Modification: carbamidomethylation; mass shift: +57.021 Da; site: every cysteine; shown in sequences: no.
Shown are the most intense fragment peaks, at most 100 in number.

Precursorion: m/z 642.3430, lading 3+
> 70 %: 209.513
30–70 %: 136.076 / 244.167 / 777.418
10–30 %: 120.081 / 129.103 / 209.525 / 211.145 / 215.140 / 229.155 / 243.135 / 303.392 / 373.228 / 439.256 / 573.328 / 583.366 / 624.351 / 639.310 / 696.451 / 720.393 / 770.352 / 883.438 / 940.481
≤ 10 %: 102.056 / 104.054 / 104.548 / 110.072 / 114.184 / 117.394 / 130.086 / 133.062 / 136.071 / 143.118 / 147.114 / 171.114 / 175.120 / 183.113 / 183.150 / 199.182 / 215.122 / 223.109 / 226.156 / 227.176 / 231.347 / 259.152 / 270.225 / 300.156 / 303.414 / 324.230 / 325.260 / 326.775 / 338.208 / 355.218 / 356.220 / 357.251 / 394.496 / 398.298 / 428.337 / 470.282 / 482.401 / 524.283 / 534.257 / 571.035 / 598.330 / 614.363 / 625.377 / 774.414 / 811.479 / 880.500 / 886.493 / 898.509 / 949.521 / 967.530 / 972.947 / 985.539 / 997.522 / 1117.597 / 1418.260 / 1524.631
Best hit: KLMPLIDSSYGFSELPK, 0.99
Theoretical neutral mass: 1924.0016 Da; Intensity explained: 45%; Precursor neutral mass: 1924.007 Da
Peak assignments: 102.06 -> immonium E | 104.05 -> immonium M | 120.08 -> immonium F | 129.10 -> y1-18 | 130.09 -> y1-17 | 136.08 -> immonium Y | 147.11 -> y1 | 226.16 -> y2-18 | 244.17 -> y2 | 324.23 -> internal-PLI | 355.22 -> b3-18 | 357.25 -> y3 | 373.23 -> b3 | 439.26 -> internal-PLID | 470.28 -> b4 | 573.33 -> y5 | 583.37 -> b5 | 696.45 -> b6 | 720.39 -> y6 | 777.42 -> y7 | 811.48 -> b7 | 880.50 -> b8-18 | 898.51 -> b8 | 940.48 -> y8 | 967.53 -> b9-18 | 985.54 -> b9

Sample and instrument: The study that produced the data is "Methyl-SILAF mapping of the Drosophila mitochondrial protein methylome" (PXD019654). The sample originates from Drosophila melanogaster. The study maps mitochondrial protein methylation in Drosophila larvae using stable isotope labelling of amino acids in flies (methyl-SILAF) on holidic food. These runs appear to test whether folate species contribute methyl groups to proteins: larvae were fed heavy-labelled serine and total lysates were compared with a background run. Protease used: trypsin. Ion dissociation was performed by HCD.